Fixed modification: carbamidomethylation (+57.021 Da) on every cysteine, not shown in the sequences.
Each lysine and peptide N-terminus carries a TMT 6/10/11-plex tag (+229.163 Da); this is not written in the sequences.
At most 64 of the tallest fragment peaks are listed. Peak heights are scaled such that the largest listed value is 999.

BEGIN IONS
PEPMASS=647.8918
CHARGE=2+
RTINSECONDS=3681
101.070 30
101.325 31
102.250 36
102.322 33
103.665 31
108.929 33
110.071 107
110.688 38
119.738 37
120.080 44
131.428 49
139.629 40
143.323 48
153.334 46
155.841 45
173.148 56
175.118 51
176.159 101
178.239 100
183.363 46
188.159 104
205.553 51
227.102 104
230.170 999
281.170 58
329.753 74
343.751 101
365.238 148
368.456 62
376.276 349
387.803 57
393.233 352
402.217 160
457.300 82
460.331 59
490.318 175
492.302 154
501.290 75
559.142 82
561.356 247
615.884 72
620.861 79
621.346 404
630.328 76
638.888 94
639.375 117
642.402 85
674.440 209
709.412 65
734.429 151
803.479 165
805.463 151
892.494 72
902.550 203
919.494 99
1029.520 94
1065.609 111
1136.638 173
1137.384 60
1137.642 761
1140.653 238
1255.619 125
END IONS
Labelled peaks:
mz,ion
376.276,y1+
490.318,y2+
561.356,y3+
674.440,y4+
803.479,y5+
902.550,y6+
393.233,b1+
492.302,b2+
621.346,b3+
734.429,b4+
805.463,b5+
365.238,a1+
638.888,prec-H2O++
639.375,prec-NH3++
230.170,cleaved tag
Best match: YVELANK
Estimated confidence: confident, 99%
Cleavages seen: 6 of 6; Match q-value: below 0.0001; Taxon: Felis catus; Observed mass: 1293.769 Da; Order not shown by the fragments: none

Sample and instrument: This sample is of Felis catus origin. Recorded for this sample: material: kidney cortex. Digestion of the proteins employed trypsin. Spectra were acquired on Orbitrap Fusion Lumos.